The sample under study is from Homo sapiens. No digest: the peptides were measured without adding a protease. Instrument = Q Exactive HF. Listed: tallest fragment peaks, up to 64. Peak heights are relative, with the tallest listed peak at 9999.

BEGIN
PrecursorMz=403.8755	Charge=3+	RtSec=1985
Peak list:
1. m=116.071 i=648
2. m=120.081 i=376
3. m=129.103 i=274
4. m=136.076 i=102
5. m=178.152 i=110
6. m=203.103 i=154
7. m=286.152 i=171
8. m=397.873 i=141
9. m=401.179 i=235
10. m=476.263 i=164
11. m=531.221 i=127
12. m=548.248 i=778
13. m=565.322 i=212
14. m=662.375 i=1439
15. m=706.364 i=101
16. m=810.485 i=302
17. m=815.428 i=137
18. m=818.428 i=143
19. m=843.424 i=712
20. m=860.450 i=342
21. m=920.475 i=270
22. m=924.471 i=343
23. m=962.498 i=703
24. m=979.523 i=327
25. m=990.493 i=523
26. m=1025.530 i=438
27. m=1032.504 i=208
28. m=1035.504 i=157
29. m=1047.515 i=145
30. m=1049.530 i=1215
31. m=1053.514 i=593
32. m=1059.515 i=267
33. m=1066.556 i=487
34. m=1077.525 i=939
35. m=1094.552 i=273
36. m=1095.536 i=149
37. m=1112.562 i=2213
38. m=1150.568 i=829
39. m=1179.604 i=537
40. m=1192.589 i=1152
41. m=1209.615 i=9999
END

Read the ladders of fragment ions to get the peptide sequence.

The precursor m/z of 403.8755 at charge 3+ translates to a neutral mass of 1208.605 Da.

y series, reading in from the C-terminus, initial value water plus a proton (19.018):
y1 116.071: +97.053 = P
y2 203.103: +87.032 = S
y(n) 662.375: +459.272 = an unassigned stretch
y(n) 924.471: +262.096 = possibly D + F, or M + M
y(n) 1053.514: +129.043 = E
MH+ exceeds the last y ion by 156.10, corresponding to R

b series, reading in from the N-terminus, initial value a proton (1.007):
b2 286.152: +285.145 = possibly E + R, or V + W
b4 548.248: +262.096 = possibly D + F, or M + M
b6 860.450: +312.202 = maybe R + R
b8 1094.552: +234.102 = possibly A + Y, or F + S, or H + P
MH+ less water exceeds the last b ion by 97.05, corresponding to P

b 860.450 plus y 203.103 differs from the neutral mass plus two protons by 147.07 = F

Reading, N- to C-terminus: RE{262.096}{312.202}FSP (unresolved stretches are given as masses).

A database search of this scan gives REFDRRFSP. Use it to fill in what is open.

262.096 = FD (calculated 262.095)
312.202 = RR (calculated 312.202)
Whole peptide: calculated 1208.605 Da, measured 1208.605.

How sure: secure, 99%
Ion assignments: 116.071 -> y1, 120.081 -> Imm-F, 203.103 -> y2, 286.152 -> b2, 397.873 -> parent-H2O+++, 531.221 -> b4-NH3, 548.248 -> b4, 662.375 -> y5, 843.424 -> b6-NH3, 860.450 -> b6, 924.471 -> y7, 990.493 -> b7-NH3, 1035.504 -> y8-H2O, 1053.514 -> y8, 1066.556 -> a8, 1077.525 -> b8-NH3, 1094.552 -> b8, 1209.615 -> parent